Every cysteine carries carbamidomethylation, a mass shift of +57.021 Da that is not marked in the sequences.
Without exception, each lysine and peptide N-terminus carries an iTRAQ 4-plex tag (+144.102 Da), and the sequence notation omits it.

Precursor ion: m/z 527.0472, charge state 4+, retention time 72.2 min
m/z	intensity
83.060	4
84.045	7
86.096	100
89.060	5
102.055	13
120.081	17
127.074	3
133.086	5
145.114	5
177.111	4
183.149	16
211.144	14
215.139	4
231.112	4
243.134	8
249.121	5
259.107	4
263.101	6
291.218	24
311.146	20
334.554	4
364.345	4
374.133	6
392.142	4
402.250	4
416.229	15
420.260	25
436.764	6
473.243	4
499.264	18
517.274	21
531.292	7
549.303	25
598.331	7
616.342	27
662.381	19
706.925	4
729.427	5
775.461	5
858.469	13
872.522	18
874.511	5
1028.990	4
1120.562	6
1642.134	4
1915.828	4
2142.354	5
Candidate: VGDTVIEFDLPLLEEK
Match confidence: 99%
Formula: C91[13C]6H157N19[15N]2O30
Calculated monoisotopic mass: 2104.1547 Da
Intensity explained: 81%
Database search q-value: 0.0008
Marked peaks:
- 86.096: immonium L/I
- 616.342: b5+
- 549.303: y3+
- 420.260: y2+
- 291.218: y1+
- 517.274: b4+
- 662.381: y4+
- 499.264: b4-H2O+
- 872.522: y6+
- 120.081: immonium F
- 183.149: internal LP-CO
- 416.229: b3+
- 211.144: internal LP
- 858.469: b7+
- 102.055: immonium E
- 243.134: internal IE
- 598.331: b5-H2O+
- 84.045: immonium E-H2O
- 531.292: y3-H2O+
- 1120.562: b9+
- 436.764: y6++
- 263.101: internal FD
- 729.427: b6+
- 775.461: y5+
- 473.243: internal FDLP
- 402.250: y2-H2O+
- 215.139: internal IE-CO

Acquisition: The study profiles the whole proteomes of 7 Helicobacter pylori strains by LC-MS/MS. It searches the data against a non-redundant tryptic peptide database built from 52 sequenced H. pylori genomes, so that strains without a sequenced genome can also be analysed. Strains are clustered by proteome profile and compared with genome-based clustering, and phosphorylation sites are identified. Sample conditions: organism: Helicobacter pylori. Cleaved with trypsin.